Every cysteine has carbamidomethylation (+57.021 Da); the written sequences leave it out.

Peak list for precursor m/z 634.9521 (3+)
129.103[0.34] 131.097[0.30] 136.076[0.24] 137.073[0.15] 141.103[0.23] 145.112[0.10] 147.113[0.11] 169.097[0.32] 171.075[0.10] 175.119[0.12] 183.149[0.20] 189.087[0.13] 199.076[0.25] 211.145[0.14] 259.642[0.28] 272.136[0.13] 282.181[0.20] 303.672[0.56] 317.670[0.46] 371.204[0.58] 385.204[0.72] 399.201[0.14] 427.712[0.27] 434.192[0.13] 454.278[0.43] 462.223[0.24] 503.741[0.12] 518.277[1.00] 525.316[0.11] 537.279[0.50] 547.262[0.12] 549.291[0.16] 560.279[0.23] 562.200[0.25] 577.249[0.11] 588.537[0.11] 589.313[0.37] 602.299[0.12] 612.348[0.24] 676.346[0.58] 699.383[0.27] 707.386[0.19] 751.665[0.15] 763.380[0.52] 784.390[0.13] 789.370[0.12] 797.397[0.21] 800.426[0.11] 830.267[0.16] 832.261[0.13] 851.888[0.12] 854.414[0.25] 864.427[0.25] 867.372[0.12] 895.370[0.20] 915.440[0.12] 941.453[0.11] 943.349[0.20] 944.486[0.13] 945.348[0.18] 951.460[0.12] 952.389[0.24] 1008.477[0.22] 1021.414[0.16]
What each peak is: 518.28 y4 | 371.20 b3 | 676.35 y6 | 763.38 y7 | 537.28 b5-H3PO4 | 317.67 b6-H3PO4(2+) | 454.28 y4-CH4SO | 589.31 y5 | 169.10 int(AP) | 259.64 y4(2+) | 427.71 b8-H3PO4(2+) | 699.38 y7-CH4SO | 854.41 b8-H3PO4 | 864.43 y8 | 612.35 y6-CH4SO | 952.39 b8 | 136.08 imm(Y) | 141.10 int(AP-CO) | 1008.48 y10 | 797.40 b7-H3PO4 | 895.37 b7 | 1021.41 b9-H2O | 399.20 b7-H3PO4(2+) | 189.09 int(ST) | 272.14 b2 | 944.49 y10-CH4SO | 175.12 y1 | 951.46 y9 | 602.30 p-H3PO4(3+) | 867.37 a7 | 525.32 y5-CH4SO | 941.45 b9-H3PO4 | 800.43 y8-CH4SO | 171.08 int(ST-H2O)
Peptide: RDVPS(ph)PYGSTSSAPVM(ox)R (prob. 99%)
Modified residues: phosphorylation on S5 and oxidation on M16; Calculated monoisotopic mass: 1901.8343 Da; Matched intensity: 60%; Cleavages seen: 10 of 16

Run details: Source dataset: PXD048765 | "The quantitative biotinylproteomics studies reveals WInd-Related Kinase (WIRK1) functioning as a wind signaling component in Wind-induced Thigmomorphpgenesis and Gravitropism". This one is from Arabidopsis thaliana. MS/MS acquired on Orbitrap Fusion Lumos.